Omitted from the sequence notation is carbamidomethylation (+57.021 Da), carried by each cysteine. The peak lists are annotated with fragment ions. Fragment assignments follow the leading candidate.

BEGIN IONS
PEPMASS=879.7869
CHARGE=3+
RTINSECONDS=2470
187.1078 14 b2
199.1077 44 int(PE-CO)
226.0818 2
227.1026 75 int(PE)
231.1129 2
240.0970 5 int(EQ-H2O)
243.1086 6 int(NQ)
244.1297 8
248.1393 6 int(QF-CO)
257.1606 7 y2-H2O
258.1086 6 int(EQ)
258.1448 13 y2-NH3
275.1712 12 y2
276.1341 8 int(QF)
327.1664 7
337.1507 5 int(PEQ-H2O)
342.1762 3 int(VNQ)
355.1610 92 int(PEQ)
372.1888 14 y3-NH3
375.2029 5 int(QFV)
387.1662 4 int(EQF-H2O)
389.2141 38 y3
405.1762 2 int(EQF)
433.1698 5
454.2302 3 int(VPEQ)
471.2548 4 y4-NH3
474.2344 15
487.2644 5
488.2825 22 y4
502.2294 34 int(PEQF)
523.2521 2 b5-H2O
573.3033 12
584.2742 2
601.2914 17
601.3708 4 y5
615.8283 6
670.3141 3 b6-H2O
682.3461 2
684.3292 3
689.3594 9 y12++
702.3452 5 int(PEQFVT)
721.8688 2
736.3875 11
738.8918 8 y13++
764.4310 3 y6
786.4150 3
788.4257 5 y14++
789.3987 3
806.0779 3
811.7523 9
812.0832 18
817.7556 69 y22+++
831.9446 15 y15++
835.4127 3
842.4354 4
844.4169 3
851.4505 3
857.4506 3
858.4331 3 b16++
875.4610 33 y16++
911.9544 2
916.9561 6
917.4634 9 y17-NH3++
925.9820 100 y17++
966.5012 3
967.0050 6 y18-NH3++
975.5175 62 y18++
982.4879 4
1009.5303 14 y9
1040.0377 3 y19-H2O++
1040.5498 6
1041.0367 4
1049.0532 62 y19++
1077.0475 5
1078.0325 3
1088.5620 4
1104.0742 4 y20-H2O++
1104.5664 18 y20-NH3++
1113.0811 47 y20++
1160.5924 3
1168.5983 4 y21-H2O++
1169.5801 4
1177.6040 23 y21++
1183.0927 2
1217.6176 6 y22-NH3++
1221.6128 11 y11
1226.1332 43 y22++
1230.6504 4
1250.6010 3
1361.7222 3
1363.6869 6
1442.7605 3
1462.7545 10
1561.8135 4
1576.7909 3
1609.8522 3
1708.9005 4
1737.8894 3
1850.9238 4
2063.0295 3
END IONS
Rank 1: SVPEQFVTSSVVRPDSASYIVNQK
Confidence: confident, 99%
Competing matches: nothing close
Modifications: none
Formula: C116H185N31O39
Error: -2.2 ppm
Bonds covered: 19 of 23
From protein: Flp pilus assembly protein CpaB (MXAN_4652, Q1D3F5)
Taxon: Myxococcus xanthus
Order not shown by the fragments: S1-V2, P14-D15, A17-S18, Q23-K24

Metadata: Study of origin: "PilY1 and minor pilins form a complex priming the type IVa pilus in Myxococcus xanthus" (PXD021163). The sample was taken from Myxococcus xanthus DK 1622. Conditions of this sample: strain: DK1622 derivative. The peptides result from digestion with trypsin. The instrument was Q Exactive.